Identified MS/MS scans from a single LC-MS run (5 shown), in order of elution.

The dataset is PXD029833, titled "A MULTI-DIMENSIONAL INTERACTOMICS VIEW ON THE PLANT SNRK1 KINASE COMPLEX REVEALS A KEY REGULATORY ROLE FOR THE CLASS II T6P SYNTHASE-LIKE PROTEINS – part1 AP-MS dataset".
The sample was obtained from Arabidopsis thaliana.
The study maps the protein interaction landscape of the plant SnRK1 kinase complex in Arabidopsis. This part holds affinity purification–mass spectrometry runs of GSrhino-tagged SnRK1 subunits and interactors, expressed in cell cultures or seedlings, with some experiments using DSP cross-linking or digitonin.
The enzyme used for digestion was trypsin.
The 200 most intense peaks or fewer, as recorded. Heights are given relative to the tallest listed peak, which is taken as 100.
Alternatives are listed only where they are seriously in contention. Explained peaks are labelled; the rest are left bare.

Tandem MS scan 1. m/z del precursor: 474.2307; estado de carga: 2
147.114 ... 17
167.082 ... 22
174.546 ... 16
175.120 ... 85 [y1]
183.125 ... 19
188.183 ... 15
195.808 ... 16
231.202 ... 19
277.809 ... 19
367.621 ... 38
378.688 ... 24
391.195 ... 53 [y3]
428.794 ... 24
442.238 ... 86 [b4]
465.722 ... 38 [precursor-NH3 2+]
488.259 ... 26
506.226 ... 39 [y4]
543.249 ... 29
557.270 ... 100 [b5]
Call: RAVDDSER
Certainty: highly likely, 90%
Molecular formula: C36H62N14O16 | Bonds covered: 3 of 7 | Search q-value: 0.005

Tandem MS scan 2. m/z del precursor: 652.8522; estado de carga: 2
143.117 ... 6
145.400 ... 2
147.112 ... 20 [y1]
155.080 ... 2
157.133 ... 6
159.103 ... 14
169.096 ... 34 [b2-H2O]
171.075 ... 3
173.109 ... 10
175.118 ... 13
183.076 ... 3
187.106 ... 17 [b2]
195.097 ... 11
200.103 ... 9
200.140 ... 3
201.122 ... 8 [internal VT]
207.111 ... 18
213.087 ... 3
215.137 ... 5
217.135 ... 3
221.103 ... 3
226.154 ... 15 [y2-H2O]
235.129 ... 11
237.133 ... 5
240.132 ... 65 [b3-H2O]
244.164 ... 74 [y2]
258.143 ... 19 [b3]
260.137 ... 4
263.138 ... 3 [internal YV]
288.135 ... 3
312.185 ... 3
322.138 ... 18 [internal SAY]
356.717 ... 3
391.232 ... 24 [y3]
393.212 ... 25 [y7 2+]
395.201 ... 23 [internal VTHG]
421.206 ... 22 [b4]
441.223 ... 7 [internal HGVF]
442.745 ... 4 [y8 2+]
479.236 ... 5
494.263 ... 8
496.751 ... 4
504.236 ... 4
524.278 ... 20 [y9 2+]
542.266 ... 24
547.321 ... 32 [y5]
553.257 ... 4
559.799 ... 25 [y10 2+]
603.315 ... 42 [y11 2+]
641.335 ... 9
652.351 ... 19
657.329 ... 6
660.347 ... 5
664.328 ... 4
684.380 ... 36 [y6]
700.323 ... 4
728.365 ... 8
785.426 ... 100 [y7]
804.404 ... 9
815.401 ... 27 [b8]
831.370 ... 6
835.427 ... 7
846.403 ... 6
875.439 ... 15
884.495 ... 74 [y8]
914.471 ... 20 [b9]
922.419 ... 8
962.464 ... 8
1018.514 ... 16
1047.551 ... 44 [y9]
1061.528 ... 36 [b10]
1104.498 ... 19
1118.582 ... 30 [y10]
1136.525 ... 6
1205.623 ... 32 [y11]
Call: VSAYVTHGVFPK
Certainty: almost certain, 99%
Molecular formula: C62H93N15O16 | Bonds covered: 11 of 11 | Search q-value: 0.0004

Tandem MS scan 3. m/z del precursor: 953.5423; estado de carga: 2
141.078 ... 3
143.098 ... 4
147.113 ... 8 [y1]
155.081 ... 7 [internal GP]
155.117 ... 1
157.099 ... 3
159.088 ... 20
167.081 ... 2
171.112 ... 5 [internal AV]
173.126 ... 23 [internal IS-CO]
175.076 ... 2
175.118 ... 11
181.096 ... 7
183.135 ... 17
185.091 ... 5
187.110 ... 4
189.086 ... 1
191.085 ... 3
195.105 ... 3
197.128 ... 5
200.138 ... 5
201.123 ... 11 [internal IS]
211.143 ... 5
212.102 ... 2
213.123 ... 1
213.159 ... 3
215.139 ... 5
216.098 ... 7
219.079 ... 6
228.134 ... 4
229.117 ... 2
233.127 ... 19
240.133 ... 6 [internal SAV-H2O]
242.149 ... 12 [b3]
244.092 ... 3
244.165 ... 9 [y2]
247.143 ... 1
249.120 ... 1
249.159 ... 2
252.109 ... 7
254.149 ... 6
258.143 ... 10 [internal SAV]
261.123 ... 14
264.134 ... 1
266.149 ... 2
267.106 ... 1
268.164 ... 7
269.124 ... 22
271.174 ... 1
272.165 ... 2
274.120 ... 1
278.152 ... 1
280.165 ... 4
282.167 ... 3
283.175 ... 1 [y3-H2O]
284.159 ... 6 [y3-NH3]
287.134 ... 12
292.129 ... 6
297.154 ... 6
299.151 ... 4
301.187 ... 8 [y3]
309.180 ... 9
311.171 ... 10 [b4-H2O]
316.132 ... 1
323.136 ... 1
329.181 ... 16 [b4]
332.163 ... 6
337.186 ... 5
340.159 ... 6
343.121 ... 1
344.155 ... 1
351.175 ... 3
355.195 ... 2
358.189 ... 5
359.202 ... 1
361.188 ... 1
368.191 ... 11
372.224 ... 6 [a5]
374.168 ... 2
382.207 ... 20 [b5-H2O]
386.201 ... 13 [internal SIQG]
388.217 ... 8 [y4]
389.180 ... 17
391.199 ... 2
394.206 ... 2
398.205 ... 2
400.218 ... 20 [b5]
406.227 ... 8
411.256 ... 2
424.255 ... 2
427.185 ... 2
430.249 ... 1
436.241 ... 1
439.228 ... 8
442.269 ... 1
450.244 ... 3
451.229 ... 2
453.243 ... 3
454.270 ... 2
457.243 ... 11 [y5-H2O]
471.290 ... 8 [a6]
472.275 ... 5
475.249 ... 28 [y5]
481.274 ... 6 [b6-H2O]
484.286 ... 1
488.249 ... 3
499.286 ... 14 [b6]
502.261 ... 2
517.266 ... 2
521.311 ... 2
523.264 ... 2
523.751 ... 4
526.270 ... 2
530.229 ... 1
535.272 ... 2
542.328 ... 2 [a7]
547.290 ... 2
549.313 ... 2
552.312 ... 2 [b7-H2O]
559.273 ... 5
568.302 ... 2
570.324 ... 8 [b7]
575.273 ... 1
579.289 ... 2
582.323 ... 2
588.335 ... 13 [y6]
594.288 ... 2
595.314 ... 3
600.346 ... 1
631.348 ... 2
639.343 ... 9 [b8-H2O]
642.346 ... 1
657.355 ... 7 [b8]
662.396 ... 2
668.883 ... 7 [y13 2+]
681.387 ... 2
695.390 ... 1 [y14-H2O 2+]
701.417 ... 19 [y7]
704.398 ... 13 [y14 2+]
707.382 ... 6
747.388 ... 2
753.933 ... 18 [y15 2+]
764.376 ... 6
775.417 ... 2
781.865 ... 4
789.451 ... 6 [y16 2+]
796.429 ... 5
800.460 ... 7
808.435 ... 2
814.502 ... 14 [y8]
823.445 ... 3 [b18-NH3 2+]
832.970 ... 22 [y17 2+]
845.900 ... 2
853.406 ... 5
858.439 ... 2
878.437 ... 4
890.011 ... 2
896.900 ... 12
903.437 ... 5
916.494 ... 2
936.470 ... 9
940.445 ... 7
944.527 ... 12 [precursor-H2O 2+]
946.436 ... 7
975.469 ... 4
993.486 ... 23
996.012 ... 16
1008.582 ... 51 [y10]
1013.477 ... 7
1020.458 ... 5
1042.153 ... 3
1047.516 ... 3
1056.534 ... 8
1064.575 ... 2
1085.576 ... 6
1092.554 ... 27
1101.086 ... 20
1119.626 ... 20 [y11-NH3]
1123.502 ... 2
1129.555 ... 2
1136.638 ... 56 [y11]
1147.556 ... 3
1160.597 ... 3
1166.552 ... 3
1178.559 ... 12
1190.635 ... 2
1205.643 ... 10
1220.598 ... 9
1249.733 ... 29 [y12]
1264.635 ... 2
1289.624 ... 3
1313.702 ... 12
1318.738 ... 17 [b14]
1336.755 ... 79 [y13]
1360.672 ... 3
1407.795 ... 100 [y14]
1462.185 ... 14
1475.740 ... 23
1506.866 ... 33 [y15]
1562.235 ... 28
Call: GAISAVASIQGHLLISSGPK
Certainty: almost certain, 99%
Molecular formula: C84H144N24O26 | Bonds covered: 16 of 19 | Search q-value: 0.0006

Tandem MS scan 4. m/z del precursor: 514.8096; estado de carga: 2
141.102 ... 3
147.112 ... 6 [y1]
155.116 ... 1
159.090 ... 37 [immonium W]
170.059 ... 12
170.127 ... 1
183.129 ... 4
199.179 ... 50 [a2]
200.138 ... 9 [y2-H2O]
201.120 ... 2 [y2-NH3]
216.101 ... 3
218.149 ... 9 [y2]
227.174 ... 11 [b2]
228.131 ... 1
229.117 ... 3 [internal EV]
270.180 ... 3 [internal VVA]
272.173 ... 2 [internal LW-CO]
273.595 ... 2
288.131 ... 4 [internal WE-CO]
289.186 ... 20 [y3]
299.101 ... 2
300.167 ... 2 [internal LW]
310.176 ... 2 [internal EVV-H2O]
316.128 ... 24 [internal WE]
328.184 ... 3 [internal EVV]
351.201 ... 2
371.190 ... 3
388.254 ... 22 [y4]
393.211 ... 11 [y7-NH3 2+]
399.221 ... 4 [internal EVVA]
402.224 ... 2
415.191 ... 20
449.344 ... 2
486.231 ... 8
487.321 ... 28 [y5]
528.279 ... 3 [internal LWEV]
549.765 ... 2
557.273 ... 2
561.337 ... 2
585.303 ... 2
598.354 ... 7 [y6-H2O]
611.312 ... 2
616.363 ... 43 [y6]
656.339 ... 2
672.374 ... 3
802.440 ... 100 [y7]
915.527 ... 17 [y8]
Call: LLWEVVAAK
Certainty: almost certain, 99%
Molecular formula: C50H81N11O12 | Bonds covered: 8 of 8 | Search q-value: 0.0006

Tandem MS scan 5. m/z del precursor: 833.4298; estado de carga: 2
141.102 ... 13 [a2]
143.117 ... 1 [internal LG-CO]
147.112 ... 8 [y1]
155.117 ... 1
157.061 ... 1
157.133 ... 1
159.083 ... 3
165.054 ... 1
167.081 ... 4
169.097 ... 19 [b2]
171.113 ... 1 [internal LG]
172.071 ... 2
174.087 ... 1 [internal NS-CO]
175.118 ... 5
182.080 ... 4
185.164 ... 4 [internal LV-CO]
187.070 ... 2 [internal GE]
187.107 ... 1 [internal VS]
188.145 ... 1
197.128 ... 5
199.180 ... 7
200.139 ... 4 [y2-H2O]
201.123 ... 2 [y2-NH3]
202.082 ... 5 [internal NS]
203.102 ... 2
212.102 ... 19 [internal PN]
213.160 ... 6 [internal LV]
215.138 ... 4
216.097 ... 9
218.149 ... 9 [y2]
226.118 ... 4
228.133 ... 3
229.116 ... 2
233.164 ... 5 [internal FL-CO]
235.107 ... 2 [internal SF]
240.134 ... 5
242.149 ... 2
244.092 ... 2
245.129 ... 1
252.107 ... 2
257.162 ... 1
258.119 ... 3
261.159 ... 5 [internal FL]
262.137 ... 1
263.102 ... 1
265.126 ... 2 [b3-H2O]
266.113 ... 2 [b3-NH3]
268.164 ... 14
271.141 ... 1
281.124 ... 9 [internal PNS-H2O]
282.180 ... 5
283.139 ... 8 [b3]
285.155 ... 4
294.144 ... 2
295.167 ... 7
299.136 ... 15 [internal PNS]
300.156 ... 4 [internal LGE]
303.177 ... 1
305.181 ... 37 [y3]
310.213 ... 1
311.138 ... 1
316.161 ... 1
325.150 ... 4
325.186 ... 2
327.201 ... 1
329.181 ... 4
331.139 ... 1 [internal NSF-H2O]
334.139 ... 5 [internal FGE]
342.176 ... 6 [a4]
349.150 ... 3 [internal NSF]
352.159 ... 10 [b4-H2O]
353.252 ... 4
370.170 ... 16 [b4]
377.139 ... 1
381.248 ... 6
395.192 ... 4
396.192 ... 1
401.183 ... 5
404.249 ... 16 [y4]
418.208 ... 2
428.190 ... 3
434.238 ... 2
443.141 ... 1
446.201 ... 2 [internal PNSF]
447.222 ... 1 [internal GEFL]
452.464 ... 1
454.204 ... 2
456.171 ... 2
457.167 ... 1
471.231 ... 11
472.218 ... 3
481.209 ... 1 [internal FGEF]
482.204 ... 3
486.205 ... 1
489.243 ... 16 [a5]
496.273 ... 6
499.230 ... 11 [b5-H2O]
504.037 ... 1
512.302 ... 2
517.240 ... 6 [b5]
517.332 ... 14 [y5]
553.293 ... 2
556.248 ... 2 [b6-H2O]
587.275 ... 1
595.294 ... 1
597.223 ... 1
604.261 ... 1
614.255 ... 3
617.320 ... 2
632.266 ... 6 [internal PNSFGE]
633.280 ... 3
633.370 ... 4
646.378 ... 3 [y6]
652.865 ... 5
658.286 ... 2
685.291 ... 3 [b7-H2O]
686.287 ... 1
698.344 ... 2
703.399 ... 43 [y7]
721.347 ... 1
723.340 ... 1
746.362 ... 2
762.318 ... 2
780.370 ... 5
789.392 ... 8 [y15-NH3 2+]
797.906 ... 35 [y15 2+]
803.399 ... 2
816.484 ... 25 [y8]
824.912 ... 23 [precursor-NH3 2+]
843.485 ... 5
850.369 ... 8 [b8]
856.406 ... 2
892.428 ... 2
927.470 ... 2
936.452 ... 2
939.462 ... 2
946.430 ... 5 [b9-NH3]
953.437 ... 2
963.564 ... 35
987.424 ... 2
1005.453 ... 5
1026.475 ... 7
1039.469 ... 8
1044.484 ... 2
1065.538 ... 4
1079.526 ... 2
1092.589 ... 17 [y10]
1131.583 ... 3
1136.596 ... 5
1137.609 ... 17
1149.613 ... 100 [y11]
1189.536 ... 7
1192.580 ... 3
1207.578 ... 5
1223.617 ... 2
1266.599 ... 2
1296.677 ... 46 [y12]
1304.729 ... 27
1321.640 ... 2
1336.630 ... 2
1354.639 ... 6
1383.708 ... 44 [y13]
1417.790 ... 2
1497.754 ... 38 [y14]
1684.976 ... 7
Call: APNSFGEFLGELVSAK
Certainty: almost certain, 99%
Molecular formula: C76H116N18O24 | Bonds covered: 14 of 15 | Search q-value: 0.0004